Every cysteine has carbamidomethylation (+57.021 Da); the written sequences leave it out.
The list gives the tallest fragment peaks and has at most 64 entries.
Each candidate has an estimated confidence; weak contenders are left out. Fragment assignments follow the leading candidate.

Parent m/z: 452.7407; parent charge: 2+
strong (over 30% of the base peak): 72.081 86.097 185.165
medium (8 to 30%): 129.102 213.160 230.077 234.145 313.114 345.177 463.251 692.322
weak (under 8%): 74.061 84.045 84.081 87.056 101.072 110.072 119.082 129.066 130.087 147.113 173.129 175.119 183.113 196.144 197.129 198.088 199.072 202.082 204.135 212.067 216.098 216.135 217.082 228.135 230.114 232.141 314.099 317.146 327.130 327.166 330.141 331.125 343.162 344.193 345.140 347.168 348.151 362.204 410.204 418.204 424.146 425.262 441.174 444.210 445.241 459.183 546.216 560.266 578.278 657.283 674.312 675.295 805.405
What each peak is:
y1: 147.113
y2: 234.145
y3: 362.204
y4: 463.251
y5: 578.278
y6: 692.322
y7: 805.405
b2: 213.160
y1-H2O: 129.102
y1-NH3: 130.087
y2-H2O: 216.135
y3-H2O: 344.193
y3-NH3: 345.177
y4-H2O: 445.241
y5-H2O: 560.266
y6-H2O: 674.312
y6-NH3: 675.295
a2: 185.165
int QS-H2O: 198.088
int DT-H2O: 199.072
int ND-CO: 202.082
int QS: 216.098
int DT: 217.082
int LN: 228.135
int ND: 230.077
int TQ: 230.114
int NDT-H2O: 313.114
int TQS: 317.146
int DTQ-H2O: 327.130
int NDT: 331.125
int LND: 343.162
int DTQ: 345.140
int LNDT: 444.210
int NDTQ: 459.183
imm(V): 72.081
imm(T): 74.061
imm(Q-NH3): 84.045
imm(K-NH3): 84.081
imm(L/I): 86.097
imm(N): 87.056
imm(Q): 101.072
Peptide: VLNDTQSK - 99%
Calculated mass: 903.4662 Da | Precursor mass error: +0.8 ppm | Share of listed intensity explained: 91% | Bond coverage: 7 of 7 | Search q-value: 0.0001 | Source protein: Pyruvate dehydrogenase E1 component subunit alpha (pdhA, P60089) | Taxon: Staphylococcus aureus | Measured neutral mass: 903.467 Da

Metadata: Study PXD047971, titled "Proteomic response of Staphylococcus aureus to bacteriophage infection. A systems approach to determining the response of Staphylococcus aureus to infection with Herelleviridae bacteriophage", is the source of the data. The sample was taken from Staphylococcus aureus. Conditions of this sample: strain: SA191REV (sequence type 239); material: cells; medium: LB. enzyme=trypsin. Data were collected on Q Exactive HF.